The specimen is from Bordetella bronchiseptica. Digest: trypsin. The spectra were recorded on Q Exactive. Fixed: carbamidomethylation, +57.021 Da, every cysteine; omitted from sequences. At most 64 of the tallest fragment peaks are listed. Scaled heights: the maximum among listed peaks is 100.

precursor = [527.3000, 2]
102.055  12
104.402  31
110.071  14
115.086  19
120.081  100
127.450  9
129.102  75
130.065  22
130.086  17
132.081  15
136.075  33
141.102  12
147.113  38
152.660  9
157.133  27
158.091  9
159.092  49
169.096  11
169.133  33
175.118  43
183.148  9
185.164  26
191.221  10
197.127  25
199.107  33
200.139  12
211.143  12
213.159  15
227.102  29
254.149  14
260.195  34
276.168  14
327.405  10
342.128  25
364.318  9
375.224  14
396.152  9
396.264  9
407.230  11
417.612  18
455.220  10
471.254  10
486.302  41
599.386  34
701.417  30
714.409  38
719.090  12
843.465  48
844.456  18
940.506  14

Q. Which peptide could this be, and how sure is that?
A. {"LPEDLPLTR": 0.99}

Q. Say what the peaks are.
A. 102.055 is immonium E | 158.091 is y1-17 | 175.118 is y1 | 183.148 is a2 | 211.143 is b2 | 276.168 is y2 | 342.128 is internal PED | 455.220 is b4 | 486.302 is y4 | 599.386 is y5 | 714.409 is y6 | 843.465 is y7 | 940.506 is y8